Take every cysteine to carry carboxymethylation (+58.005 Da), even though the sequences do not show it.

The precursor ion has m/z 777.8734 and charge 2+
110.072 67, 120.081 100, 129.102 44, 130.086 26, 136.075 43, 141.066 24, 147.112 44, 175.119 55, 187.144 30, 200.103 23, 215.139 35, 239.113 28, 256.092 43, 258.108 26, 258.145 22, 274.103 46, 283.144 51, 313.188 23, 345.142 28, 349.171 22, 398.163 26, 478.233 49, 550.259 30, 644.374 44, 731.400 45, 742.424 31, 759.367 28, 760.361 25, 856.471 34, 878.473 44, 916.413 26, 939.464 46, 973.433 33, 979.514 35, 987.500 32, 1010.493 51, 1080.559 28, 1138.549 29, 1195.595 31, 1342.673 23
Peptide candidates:
* GTDAAQAAQYVAMEK picked at isotope +1 | 0.90
Mods: none
Theoretical neutral mass: 1552.7192 Da
Matched peaks:
110.072 67 "unassigned", 120.081 100 "unassigned", 129.102 44 "y1-18", 130.086 26 "y1-17", 136.075 43 "imm. Y", 141.066 24 "b2-18", 147.112 44 "y1", 175.119 55 "unassigned", 187.144 30 "unassigned", 200.103 23 "unassigned", 215.139 35 "unassigned", 239.113 28 "unassigned", 256.092 43 "b3-18", 258.108 26 "int. DAA", 258.145 22 "y2-18", 274.103 46 "b3", 283.144 51 "unassigned", 313.188 23 "unassigned", 345.142 28 "b4", 349.171 22 "unassigned", 398.163 26 "b5-18", 478.233 49 "y4", 550.259 30 "unassigned", 644.374 44 "unassigned", 731.400 45 "unassigned", 742.424 31 "unassigned", 759.367 28 "unassigned", 760.361 25 "unassigned", 856.471 34 "unassigned", 878.473 44 "unassigned", 916.413 26 "unassigned", 939.464 46 "y8", 973.433 33 "unassigned", 979.514 35 "unassigned", 987.500 32 "unassigned", 1010.493 51 "y9", 1080.559 28 "unassigned", 1138.549 29 "y10", 1195.595 31 "unassigned", 1342.673 23 "unassigned"

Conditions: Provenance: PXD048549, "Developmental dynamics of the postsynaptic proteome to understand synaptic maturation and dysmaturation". Species in the dataset: Callithrix jacchus and Mus musculus. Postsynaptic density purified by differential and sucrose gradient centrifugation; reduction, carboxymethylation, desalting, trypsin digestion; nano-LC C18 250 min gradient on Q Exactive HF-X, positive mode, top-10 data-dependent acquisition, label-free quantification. The sample: health: normal; time: adult; extract: postsynaptic density fraction. Digestion enzyme: trypsin. Note that the data were acquired on Q Exactive HF-X with HCD fragmentation.